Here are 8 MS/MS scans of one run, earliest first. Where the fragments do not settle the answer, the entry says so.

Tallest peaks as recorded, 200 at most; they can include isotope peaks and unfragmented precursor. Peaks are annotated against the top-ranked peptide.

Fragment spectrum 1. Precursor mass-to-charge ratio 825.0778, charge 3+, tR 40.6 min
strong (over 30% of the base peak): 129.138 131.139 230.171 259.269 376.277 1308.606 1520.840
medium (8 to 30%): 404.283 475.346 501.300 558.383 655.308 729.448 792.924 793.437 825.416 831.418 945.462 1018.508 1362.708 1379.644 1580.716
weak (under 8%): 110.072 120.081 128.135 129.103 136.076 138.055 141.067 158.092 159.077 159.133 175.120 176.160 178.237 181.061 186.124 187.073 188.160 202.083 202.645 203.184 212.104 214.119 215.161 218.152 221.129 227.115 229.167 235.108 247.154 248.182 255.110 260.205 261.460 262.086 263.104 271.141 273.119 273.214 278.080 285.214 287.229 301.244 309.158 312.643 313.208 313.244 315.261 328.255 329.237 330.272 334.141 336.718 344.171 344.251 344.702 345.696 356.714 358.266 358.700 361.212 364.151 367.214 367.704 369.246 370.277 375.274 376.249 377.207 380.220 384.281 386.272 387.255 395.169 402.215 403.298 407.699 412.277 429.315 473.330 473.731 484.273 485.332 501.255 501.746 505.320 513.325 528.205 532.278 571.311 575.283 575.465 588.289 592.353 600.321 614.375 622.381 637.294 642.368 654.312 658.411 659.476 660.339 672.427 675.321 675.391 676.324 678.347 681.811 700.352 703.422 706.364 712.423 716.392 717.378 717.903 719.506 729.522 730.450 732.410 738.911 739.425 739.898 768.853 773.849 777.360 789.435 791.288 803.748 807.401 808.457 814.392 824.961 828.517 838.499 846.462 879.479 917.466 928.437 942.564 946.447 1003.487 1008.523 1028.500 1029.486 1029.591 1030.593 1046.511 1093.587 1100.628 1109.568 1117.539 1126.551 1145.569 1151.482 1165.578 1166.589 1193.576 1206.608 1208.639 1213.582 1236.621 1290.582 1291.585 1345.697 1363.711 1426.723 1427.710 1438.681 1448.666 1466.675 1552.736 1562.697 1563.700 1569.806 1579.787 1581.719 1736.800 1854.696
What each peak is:
376.277  y1
475.346  y2
622.381  y3
1093.587  y8
1426.723  y11
386.272  b1
501.300  b2
717.378  b4
831.418  b5
945.462  b6
1046.511  b7
1193.576  b8
1308.606  b9
1379.644  b10
1466.675  b11
1580.716  b12
1736.800  b14
358.266  y1-18
558.383  y3-64
672.427  y4-64
729.448  y5-64
828.517  y6-64
942.564  y7-64
1029.591  y8-64
1100.628  y9-64
484.273  b2-17
571.311  b3-17
700.352  b4-17
814.392  b5-17
407.699  b5-17^2+
928.437  b6-17
1028.500  b7-18
1029.486  b7-17
588.289  b8-18^2+
1291.585  b9-17
681.811  b10-17^2+
1448.666  b11-18
1562.697  b12-18
917.466  a6
1018.508  a7
1165.578  a8
1438.681  a11
1236.621  precursor^2+
255.110  int. ASN-18
271.141  int. NVG
273.119  int. ASN
334.141  int. FDA
364.151  int. TFD
120.081  imm F
230.171  intact tag
128.135  reporter ion
129.138  reporter ion
131.139  reporter ion
730.450  y5-64 M+1
1030.593  y8-64 M+1
1166.589  a8 M+1
1563.700  b12-18 M+1
1581.719  b12 M+1
Proposed peptide: [TMT6plex]-RN[Deamidated]SENNTFDASNVGNM[Oxidation]VK[TMT6plex] isolated at M+1, probable, 90%

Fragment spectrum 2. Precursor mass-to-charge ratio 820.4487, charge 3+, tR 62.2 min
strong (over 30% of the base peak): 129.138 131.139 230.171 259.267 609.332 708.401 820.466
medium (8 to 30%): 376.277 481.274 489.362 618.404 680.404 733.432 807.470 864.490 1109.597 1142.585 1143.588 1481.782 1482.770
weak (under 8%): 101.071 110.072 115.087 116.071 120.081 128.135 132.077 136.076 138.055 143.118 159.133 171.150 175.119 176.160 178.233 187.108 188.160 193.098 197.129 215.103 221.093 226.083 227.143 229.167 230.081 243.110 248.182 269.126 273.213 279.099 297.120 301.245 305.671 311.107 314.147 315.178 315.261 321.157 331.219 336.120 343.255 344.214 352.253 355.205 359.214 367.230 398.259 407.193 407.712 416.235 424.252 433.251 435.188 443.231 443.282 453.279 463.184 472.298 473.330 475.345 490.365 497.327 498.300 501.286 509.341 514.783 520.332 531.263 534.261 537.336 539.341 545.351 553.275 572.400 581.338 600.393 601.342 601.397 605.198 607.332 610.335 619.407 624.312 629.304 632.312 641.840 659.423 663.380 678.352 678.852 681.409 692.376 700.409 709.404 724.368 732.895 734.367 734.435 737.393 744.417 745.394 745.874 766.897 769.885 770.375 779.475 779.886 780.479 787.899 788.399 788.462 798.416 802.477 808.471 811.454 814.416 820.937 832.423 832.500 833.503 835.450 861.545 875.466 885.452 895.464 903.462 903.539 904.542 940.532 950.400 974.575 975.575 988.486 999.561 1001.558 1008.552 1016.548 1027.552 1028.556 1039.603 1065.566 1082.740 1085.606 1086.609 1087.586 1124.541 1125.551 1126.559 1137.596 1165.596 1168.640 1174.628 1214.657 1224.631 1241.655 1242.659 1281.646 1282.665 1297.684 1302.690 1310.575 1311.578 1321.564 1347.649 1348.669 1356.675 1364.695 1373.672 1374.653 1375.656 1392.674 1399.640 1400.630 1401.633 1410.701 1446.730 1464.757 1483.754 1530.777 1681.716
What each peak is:
376.277  y1
489.362  y2
618.404  y3
733.432  y4
832.500  y5
903.539  y6
974.575  y7
875.466  y14^2+
344.214  b1
481.274  b2
609.332  b3
708.401  b4
807.470  b5
864.490  b6
1027.552  b7
1142.585  b8
1241.655  b9
678.352  b10^2+
1483.754  b11
600.393  y3-18
1085.606  y8-17
1125.551  b8-17
1224.631  b9-17
453.279  a2
581.338  a3
680.404  a4
779.475  a5
999.561  a7
187.108  int. DV-28
193.098  int. GY-28
215.103  int. DV
221.093  int. GY
243.110  int. NQ
279.099  int. YD
314.147  int. NQA
336.120  int. GYD
435.188  int. VGYD
101.071  imm Q
110.072  imm H
136.076  imm Y
230.171  intact tag
128.135  reporter ion
129.138  reporter ion
131.139  reporter ion
490.365  y2 M+1
601.397  y3-18 M+1
610.335  b3 M+1
619.407  y3 M+1
678.852  b10^2+ M+1
681.409  a4 M+1
709.404  b4 M+1
734.435  y4 M+1
780.479  a5 M+1
808.471  b5 M+1
833.503  y5 M+1
904.542  y6 M+1
975.575  y7 M+1
1028.556  b7 M+1
1086.609  y8-17 M+1
1126.559  b8-17 M+1
1143.588  b8 M+1
1242.659  b9 M+1
Proposed peptide: [TMT6plex]-NHQVVGYDVNQAAVDELK[TMT6plex] isolated at M+2, confident, 99%

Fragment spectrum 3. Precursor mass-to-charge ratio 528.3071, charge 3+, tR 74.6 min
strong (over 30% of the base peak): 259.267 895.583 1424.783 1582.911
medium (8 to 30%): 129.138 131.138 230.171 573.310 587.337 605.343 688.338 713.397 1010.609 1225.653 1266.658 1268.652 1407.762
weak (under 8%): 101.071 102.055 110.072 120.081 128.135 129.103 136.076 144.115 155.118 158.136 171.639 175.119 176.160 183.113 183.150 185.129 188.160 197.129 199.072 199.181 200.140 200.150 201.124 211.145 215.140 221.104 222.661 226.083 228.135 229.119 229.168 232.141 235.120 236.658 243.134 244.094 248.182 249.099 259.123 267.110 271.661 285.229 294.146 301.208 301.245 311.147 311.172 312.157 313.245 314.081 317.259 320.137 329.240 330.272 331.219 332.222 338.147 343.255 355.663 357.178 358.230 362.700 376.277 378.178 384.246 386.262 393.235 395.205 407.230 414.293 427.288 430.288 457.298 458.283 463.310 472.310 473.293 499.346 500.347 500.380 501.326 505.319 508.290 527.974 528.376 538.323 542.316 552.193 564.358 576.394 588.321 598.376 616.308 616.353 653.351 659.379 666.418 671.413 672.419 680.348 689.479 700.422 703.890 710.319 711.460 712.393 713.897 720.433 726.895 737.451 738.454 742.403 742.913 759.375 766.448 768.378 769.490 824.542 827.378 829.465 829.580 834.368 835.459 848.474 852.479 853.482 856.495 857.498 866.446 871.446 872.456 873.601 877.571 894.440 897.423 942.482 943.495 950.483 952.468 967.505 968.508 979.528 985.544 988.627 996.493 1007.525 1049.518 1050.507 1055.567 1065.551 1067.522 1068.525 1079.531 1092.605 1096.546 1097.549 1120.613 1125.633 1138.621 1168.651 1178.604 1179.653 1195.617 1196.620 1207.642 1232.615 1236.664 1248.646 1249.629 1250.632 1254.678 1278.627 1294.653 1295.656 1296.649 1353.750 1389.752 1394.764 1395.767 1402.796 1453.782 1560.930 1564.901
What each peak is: none made
Proposed peptide: no confident match

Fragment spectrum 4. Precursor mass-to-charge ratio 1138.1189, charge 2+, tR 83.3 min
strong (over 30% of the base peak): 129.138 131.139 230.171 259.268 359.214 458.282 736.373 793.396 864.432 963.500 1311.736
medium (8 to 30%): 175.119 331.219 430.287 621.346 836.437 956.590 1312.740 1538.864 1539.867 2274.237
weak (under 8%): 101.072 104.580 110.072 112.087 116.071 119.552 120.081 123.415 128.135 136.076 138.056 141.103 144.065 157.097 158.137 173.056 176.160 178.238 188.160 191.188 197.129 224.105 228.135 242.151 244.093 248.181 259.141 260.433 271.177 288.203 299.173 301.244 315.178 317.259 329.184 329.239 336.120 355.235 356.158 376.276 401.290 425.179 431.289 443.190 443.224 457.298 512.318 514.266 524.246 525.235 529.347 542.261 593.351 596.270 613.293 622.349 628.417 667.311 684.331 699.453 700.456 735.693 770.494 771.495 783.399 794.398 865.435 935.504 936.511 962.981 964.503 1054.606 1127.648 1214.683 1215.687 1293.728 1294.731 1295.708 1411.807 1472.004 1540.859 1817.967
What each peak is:
175.119  y1
288.203  y2
401.290  y3
529.347  y4
628.417  y5
699.453  y6
770.494  y7
956.590  y9
1127.648  y11
1214.683  y12
1311.736  y13
1538.864  y16
359.214  b1
458.282  b2
621.346  b3
736.373  b4
793.396  b5
864.432  b6
963.500  b7
271.177  y2-17
512.318  y4-17
1293.728  y13-18
331.219  a1
430.287  a2
593.351  a3
836.437  a6
935.504  a7
2274.237  precursor
173.056  int. DG
197.129  int. VP
228.135  int. VQ
242.151  int. QL
244.093  int. DGA
299.173  int. AVQ
329.184  int. SVAA
336.120  int. YDG
355.235  int. QLL
356.158  int. PSGN
443.190  int. PSGNS
542.261  int. PSGNSV
101.072  imm Q
112.087  imm R-17
136.076  imm Y
230.171  intact tag
128.135  reporter ion
129.138  reporter ion
131.139  reporter ion
431.289  a2 M+1
622.349  b3 M+1
700.456  y6 M+1
771.495  y7 M+1
794.398  b5 M+1
865.435  b6 M+1
936.511  a7 M+1
964.503  b7 M+1
1215.687  y12 M+1
1294.731  y13-18 M+1
1312.740  y13 M+1
1539.867  y16 M+1
1540.859  y16 M+2
Proposed peptide: [TMT6plex]-EVYDGAVPSGNSVAAVQLLR isolated at M+1, confident, 99%

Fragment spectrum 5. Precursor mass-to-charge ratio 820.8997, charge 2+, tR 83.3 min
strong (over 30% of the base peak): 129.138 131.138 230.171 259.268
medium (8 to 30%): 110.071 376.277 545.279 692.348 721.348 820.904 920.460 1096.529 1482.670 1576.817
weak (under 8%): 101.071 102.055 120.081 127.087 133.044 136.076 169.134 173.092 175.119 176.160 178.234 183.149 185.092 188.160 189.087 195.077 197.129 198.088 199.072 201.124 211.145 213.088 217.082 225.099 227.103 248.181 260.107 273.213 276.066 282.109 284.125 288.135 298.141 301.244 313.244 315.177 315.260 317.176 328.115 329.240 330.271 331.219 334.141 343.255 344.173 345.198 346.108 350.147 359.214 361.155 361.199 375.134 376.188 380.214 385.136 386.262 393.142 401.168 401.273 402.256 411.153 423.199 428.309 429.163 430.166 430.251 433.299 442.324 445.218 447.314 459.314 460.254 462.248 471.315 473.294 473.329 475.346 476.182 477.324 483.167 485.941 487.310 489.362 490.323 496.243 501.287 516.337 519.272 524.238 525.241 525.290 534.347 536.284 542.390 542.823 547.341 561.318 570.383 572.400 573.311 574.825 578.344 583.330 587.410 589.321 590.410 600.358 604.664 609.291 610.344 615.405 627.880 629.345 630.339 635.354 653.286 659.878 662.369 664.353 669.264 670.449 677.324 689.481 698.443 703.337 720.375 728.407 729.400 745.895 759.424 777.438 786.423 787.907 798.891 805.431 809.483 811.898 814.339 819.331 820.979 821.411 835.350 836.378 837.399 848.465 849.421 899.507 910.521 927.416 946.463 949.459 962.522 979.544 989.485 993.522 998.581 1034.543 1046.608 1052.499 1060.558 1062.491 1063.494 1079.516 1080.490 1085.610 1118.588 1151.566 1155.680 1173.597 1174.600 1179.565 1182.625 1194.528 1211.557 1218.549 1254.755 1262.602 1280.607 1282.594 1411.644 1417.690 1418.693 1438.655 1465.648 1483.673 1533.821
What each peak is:
175.119  y1
361.199  y2
462.248  y3
561.318  y4
721.348  y5
836.378  y6
949.459  y7
1096.529  y8
1211.557  y9
1282.594  y10
359.214  b1
430.251  b2
545.279  b3
692.348  b4
805.431  b5
920.460  b6
1080.490  b7
1179.565  b8
1280.607  b9
344.173  y2-17
445.218  y3-17
703.337  y5-18
1194.528  y9-17
1262.602  b9-18
331.219  a1
402.256  a2
664.353  a4
777.438  a5
1052.499  a7
1151.566  a8
811.898  precursor-18^2+
820.904  precursor^2+
334.141  int. ADF
361.155  int. C[Carbamidomethyl]VT
375.134  int. N[Deamidated]C[Carbamidomethyl]V
376.188  int. DFI
476.182  int. N[Deamidated]C[Carbamidomethyl]VT
102.055  imm E
120.081  imm F
133.044  imm C(cam)
230.171  intact tag
129.138  reporter ion
131.138  reporter ion
821.411  precursor^2+ M+1
Proposed peptide: [TMT6plex]-EADFIN[Deamidated]C[Carbamidomethyl]VTWR, confident, 99%

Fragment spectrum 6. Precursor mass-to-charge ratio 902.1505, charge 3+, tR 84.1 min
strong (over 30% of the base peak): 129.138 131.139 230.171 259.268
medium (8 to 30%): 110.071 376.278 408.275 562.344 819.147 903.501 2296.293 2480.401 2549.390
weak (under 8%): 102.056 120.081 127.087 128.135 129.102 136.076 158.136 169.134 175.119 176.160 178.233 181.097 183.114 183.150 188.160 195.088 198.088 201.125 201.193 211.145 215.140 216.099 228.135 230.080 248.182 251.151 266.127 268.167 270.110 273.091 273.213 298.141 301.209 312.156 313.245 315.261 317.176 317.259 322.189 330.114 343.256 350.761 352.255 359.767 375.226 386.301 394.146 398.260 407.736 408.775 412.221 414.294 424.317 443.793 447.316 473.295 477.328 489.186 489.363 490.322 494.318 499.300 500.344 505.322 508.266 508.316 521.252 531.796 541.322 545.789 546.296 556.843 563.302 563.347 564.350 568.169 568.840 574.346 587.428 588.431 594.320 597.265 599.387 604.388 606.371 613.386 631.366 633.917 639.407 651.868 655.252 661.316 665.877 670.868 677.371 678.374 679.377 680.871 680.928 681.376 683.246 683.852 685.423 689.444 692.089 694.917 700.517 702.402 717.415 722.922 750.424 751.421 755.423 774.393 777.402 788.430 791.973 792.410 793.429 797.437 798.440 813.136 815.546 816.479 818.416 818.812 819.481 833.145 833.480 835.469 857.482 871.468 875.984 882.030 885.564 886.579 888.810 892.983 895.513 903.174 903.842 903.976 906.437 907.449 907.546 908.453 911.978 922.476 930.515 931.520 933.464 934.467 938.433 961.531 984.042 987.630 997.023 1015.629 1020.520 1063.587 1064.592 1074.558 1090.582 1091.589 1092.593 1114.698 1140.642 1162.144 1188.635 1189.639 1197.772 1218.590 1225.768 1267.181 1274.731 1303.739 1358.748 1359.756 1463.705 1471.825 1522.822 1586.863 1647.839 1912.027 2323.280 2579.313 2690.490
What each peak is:
376.278  y1
505.322  y2
562.344  y3
677.371  y4
301.209  b1
414.294  b2
685.423  b4
407.736  b5^2+
961.531  b6
1090.582  b7
545.789  b7^2+
594.320  b8^2+
679.377  b10^2+
774.393  y5-17
797.437  b5-17
273.213  a1
386.301  a2
102.056  imm E
120.081  imm F
230.171  intact tag
128.135  reporter ion
129.138  reporter ion
131.139  reporter ion
563.347  y3 M+1
564.350  y3 M+2
678.374  y4 M+1
798.440  b5-17 M+1
1091.589  b7 M+1
Proposed peptide: [TMT6plex]-AIRDEFEPIGLNTLNNN[Deamidated]GEK[TMT6plex] isolated at M+1, likely, 75% or [TMT6plex]-AIRDEFEPIGLNTLNN[Deamidated]N[Deamidated]GEK[TMT6plex], unlikely, 5%

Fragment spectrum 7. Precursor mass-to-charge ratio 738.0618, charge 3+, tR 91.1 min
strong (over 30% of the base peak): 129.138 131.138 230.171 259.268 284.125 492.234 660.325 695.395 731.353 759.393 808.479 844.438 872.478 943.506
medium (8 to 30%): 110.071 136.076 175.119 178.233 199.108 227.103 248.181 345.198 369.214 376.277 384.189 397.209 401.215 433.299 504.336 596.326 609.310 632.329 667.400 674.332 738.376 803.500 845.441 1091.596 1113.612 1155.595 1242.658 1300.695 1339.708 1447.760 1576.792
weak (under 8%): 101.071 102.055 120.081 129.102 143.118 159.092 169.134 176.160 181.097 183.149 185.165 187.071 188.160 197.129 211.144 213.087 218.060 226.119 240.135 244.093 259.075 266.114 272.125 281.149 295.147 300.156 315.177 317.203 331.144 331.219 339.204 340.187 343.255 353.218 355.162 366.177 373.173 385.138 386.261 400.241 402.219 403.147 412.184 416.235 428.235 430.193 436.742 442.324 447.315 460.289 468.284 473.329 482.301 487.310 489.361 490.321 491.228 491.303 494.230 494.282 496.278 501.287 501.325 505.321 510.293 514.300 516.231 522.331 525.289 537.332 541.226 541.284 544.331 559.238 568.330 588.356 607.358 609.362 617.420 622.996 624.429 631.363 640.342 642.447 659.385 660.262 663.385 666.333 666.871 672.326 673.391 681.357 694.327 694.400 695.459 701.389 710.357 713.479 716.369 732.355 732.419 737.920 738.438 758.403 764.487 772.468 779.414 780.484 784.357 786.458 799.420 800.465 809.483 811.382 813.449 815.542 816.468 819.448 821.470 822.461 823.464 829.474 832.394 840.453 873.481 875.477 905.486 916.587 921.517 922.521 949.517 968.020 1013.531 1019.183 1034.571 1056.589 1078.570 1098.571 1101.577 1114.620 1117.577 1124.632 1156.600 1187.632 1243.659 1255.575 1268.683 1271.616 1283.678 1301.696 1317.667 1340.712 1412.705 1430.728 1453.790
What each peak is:
175.119  y1
401.215  y3
514.300  y4
674.332  y5
731.353  y6
366.177  y6^2+
844.438  y7
943.506  y8
1056.589  y9
1113.612  y10
1242.658  y11
1339.708  y12
345.198  b1
492.234  b2
660.325  b4
759.393  b5
872.478  b6
1098.571  b8
1155.595  b9
1268.683  b10
384.189  y3-17
428.235  b2-64
525.289  b3-64
596.326  b4-64
695.395  b5-64
808.479  b6-64
1034.571  b8-64
1091.596  b9-64
317.203  a1
632.329  a4
183.149  int. LP-28
187.071  int. EG
199.108  int. PE-28
211.144  int. LP
218.060  int. GC[Carbamidomethyl]
227.103  int. PE
266.114  int. PEG-18
284.125  int. PEG
300.156  int. EGL
331.144  int. IGC[Carbamidomethyl]
340.187  int. LPE
397.209  int. LPEG
496.278  int. PEGLV
609.362  int. PEGLVI
102.055  imm E
230.171  intact tag
129.138  reporter ion
131.138  reporter ion
402.219  y3 M+1
732.355  y6 M+1
809.483  b6-64 M+1
845.441  y7 M+1
873.481  b6 M+1
1114.620  y10 M+1
1156.600  b9 M+1
1243.659  y11 M+1
1340.712  y12 M+1
Proposed peptide: [TMT6plex]-DM[Oxidation]PAVLPEGLVIGC[Carbamidomethyl]IPER isolated at M+1, confident, 99%

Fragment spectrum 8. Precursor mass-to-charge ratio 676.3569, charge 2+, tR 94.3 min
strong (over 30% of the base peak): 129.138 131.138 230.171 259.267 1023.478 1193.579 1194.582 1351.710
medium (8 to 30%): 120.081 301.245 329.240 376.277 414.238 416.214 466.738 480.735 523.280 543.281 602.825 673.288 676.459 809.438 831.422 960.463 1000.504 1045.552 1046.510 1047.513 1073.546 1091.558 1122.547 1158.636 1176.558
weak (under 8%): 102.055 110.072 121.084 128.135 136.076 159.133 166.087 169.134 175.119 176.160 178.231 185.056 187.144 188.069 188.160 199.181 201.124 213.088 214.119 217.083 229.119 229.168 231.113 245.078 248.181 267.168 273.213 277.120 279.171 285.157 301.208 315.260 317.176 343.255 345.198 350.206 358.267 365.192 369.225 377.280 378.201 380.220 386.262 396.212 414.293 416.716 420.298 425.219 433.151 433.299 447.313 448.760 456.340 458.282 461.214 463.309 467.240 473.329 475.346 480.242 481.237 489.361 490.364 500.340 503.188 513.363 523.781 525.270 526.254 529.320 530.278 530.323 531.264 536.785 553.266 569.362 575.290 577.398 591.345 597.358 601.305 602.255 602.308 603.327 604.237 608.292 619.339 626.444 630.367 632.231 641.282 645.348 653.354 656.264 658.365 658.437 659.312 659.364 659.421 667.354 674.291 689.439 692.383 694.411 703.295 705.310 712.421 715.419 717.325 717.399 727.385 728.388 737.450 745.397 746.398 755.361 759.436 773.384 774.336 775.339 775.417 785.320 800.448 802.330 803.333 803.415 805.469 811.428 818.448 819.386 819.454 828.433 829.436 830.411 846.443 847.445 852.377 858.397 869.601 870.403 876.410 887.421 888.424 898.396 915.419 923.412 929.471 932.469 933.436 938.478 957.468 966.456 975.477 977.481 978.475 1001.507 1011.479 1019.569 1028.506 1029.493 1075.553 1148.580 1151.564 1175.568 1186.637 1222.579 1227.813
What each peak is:
166.087  y1
279.171  y2
543.281  y4
755.361  y6
966.456  y8
1023.478  y9
329.240  b1
386.262  b2
597.358  b4
694.411  b5
809.438  b6
960.463  b7
1073.546  b8
1186.637  b9
525.270  y4-18
852.377  y7-17
301.245  a1
358.267  a2
569.362  a4
932.469  a7
1045.552  a8
1158.636  a9
667.354  precursor-18^2+
1351.710  precursor
378.201  int. E[Cation:Na]LL
120.081  imm F
230.171  intact tag
128.135  reporter ion
129.138  reporter ion
131.138  reporter ion
121.084  imm F M+1
Proposed peptide: [TMT6plex]-VGPNPDELLF, carrying a sodium ion in place of a proton (+21.982 Da) at an undetermined site, probable, 90%

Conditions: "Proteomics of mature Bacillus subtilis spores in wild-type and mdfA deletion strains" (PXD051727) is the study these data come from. The sample is from Bacillus subtilis PY79. Sample details: strain: PY79; material: mature spores; extract: high pH reversed-phase peptide fraction; fraction: 3. Digestion of the proteins employed trypsin. The mass spectrometer used for acquisition was Orbitrap Fusion.